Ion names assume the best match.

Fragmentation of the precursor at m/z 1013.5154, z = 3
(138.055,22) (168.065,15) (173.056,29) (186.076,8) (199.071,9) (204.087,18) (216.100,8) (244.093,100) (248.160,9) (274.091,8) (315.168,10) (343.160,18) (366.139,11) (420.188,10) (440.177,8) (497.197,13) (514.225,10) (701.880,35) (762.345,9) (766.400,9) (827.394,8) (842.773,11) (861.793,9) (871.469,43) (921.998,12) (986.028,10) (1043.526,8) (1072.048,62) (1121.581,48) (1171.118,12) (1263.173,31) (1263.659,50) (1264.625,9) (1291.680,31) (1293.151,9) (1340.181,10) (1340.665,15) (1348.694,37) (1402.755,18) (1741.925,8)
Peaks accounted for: 173.056 b_2, 216.100 a_3, 244.093 b_3, 248.160 y_2, 315.168 a_4, 343.160 b_4, 440.177 b_5-NH3, 497.197 b_6-NH3, 514.225 b_6, 701.880 y_12²⁺, 766.400 y_13²⁺, 871.469 y_15²⁺, 921.998 y_16²⁺, 986.028 y_17²⁺, 1043.526 y_18²⁺, 1072.048 y_19²⁺, 1121.581 y_20²⁺, 1171.118 y_21²⁺, 1263.173 y_23²⁺, 1291.680 y_24²⁺, 1340.181 y_25-NH3²⁺, 1348.694 y_25²⁺, 1402.755 y_12, 1741.925 y_15
Putative peptide: DGAVNGPSVVGDQTPIEPQTSIERLTETK
Confidence: secure
PTMs: none; Theoretical neutral mass: 3037.5204 Da; Precursor error: +1.3 ppm; Explained intensity: 73%; From protein: Nuclear autoantigenic sperm protein (NASP, P49321); Protein's organism: Homo sapiens; Residues the ladder does not order: D1-G2, P7-S8, P15-I16, P18-E27, T28-K29

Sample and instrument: The biological material was derived from Homo sapiens. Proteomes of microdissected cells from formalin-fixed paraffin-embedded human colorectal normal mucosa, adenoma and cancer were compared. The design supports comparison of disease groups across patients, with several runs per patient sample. Experimental condition: material: colorectal tissue, microdissected cells (FFPE); clinical group: cancer. Peptides were produced with trypsin as the protease. These are HCD spectra.